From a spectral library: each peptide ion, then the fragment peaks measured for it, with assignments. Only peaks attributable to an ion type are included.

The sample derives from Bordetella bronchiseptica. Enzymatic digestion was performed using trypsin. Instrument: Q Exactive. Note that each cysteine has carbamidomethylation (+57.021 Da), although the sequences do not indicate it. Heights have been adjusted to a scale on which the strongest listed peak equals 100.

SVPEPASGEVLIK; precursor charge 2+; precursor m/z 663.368
	102.055 ... 3 imm(E)
	129.102 ... 11 y_1-H2O
	130.086 ... 9 y_1-NH3
	147.113 ... 19 y_1
	159.076 ... 2 AS internal
	159.113 ... 63 a_2
	169.097 ... 16 b_2-H2O
	187.108 ... 11 b_2
	199.107 ... 100 PE-CO internal
	209.091 ... 2 PE-H2O internal
	227.102 ... 94 PE internal
	242.185 ... 2 y_2-H2O
	256.129 ... 6 PAS internal
	260.196 ... 9 y_2
	274.103 ... 4 SGE internal
	286.139 ... 3 GEV internal
	324.155 ... 3 PEP internal
	373.171 ... 4 SGEV internal
	373.280 ... 6 y_3
	395.192 ... 4 b_4-H2O
	399.222 ... 3 GEVL internal
	442.192 ... 16 PASGE internal
	448.264 ... 4 y_9-H2O^2+
	457.270 ... 42 y_9^2+
	472.348 ... 7 y_4
	541.260 ... 18 PASGEV internal
	561.312 ... 2 y_11-H2O^2+
	570.322 ... 5 y_11^2+
	658.415 ... 8 y_6
	745.444 ... 26 y_7
	816.482 ... 16 y_8
	895.520 ... 2 y_9-H2O
	913.533 ... 92 y_9
	1042.580 ... 5 y_10
	1139.626 ... 12 y_11
Posterior probability: 0.99

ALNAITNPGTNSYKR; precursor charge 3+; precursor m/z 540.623
	131.082 ... 4 GT-CO internal
	136.076 ... 18 imm(Y)
	141.066 ... 10 GT-H2O internal
	155.081 ... 11 PG internal
	157.134 ... 100 a_2
	158.093 ... 32 y_1-NH3
	159.077 ... 6 GT internal
	175.119 ... 32 y_1
	185.129 ... 37 b_2
	186.087 ... 37 NA internal
	187.144 ... 12 IT-CO internal
	197.128 ... 4 IT-H2O internal
	198.088 ... 6 TN-H2O internal
	215.139 ... 5 IT internal
	216.098 ... 14 TN internal
	228.134 ... 10 LN internal
	256.128 ... 5 PGT internal
	282.144 ... 6 b_3-NH3
	299.172 ... 36 b_3
	370.209 ... 10 b_4
	461.743 ... 8 y_8^2+
	667.356 ... 10 y_5
	768.399 ... 5 y_6
	825.427 ... 16 y_7
	905.457 ... 4 y_8-NH3
	922.476 ... 58 y_8
	1019.493 ... 4 y_9-NH3
	1036.521 ... 12 y_9
	1120.545 ... 4 y_10-NH3
	1137.570 ... 17 y_10
Posterior probability: 0.99

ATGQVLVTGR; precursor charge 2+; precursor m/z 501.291
	101.072 ... 41 imm(Q)
	145.097 ... 45 a_2
	155.082 ... 13 b_2-H2O
	158.093 ... 13 y_1-NH3
	159.077 ... 9 TG internal
	173.092 ... 55 b_2
	175.119 ... 19 y_1
	183.113 ... 5 VT-H2O internal
	185.165 ... 10 VL-CO internal
	186.088 ... 40 GQ internal
	200.140 ... 6 QV-CO internal
	201.124 ... 10 VT internal
	212.103 ... 16 b_3-H2O
	213.159 ... 14 VL internal
	215.117 ... 6 y_2-NH3
	228.134 ... 7 QV internal
	230.114 ... 9 b_3
	232.140 ... 9 y_2
	240.135 ... 10 VTG-H2O internal
	258.145 ... 24 VTG internal
	285.155 ... 12 GQV internal
	287.134 ... 15 TGQ internal
	316.161 ... 12 y_3-NH3
	333.189 ... 36 y_3
	358.174 ... 12 b_4
	386.202 ... 5 TGQV internal
	432.257 ... 52 y_4
	457.238 ... 6 b_5
	545.341 ... 100 y_5
	644.410 ... 71 y_6
	772.474 ... 7 y_7
	812.460 ... 10 y_8-NH3
	829.490 ... 50 y_8
Posterior probability: 0.99